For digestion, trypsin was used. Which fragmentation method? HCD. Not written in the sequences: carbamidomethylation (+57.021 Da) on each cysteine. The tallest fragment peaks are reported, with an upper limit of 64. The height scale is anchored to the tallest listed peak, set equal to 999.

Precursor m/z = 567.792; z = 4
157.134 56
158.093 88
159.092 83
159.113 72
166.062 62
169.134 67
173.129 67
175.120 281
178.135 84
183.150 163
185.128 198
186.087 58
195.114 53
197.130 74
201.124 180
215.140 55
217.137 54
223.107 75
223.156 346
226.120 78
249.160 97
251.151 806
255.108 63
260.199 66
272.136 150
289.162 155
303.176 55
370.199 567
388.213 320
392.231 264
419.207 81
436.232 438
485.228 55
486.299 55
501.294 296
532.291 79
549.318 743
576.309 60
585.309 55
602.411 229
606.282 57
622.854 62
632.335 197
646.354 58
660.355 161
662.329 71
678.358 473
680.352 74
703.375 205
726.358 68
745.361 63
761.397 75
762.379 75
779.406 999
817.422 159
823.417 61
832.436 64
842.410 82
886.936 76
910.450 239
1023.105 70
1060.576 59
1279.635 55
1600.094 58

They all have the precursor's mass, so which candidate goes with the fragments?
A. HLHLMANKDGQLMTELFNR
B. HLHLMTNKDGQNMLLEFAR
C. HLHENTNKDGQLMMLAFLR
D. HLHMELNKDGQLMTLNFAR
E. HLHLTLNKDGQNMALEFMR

Best fit: A
b and y ions with a match: 14 for A, 5 for B, 3 for C, 3 for D and 4 for E.

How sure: 99%
Peak labels: 158.093 y(1)-17 | 175.120 y(1) | 186.087 internal AN | 223.156 a(2) | 251.151 b(2) | 272.136 y(2)-17 | 289.162 y(2) | 370.199 b(3)-18 | 388.213 b(3) | 419.207 y(3)-17 | 436.232 y(3) | 501.294 b(4) | 532.291 y(4)-17 | 549.318 y(4) | 632.335 b(5) | 660.355 y(5)-18 | 662.329 y(11)^2 | 678.358 y(5) | 703.375 b(6) | 761.397 y(6)-18 | 762.379 y(6)-17 | 779.406 y(6) | 817.422 b(7) | 910.450 y(7)